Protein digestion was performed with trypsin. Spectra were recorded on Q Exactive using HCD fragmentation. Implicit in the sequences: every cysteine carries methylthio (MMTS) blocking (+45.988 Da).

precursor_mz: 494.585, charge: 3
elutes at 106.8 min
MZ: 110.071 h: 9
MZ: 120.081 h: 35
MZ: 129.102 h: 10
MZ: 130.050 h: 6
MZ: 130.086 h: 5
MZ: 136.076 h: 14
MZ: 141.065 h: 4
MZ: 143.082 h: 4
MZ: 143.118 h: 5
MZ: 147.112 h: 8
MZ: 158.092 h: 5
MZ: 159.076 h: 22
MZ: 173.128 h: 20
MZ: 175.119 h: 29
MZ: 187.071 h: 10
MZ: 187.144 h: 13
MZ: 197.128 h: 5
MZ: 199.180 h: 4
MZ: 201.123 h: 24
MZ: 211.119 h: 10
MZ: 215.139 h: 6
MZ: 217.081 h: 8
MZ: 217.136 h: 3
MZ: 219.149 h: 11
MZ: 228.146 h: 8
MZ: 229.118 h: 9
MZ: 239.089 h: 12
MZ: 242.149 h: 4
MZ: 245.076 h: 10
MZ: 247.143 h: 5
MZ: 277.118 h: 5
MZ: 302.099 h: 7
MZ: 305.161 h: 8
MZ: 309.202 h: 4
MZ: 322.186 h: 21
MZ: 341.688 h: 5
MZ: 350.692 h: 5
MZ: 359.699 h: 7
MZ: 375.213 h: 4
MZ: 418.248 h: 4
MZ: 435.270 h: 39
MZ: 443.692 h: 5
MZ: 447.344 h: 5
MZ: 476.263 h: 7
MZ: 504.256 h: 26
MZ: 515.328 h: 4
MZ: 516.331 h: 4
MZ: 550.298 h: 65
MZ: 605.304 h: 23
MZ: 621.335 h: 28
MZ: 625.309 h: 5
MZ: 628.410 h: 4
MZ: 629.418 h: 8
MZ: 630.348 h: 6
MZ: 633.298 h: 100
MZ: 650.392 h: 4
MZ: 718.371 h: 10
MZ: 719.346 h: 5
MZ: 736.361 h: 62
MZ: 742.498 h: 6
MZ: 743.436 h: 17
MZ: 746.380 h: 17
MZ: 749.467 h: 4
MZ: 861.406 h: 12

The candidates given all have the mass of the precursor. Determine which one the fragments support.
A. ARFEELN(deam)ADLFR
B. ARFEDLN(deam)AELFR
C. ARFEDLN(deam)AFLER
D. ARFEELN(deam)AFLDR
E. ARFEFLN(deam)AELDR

Answer: A
Matched b and y ions per candidate: 12 for A, 6 for B, 4 for C, 10 for D and 4 for E.

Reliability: high, 99%
Annotated peaks: 120.081 imm. F, 158.092 y1-NH3, 159.076 int(N(deam)A-CO), 175.119 y1, 187.071 int(N(deam)A), 201.123 int(LN(deam)-CO), 211.119 b2-NH3, 228.146 b2, 229.118 int(LN(deam)), 277.118 int(FE), 302.099 int(N(deam)AD), 305.161 y2-NH3, 322.186 y2, 375.213 b3, 418.248 y3-NH3, 435.270 y3, 476.263 a4, 504.256 b4, 550.298 y4, 605.304 a5, 621.335 y5, 633.298 b5, 736.361 y6, 746.380 b6, 861.406 b7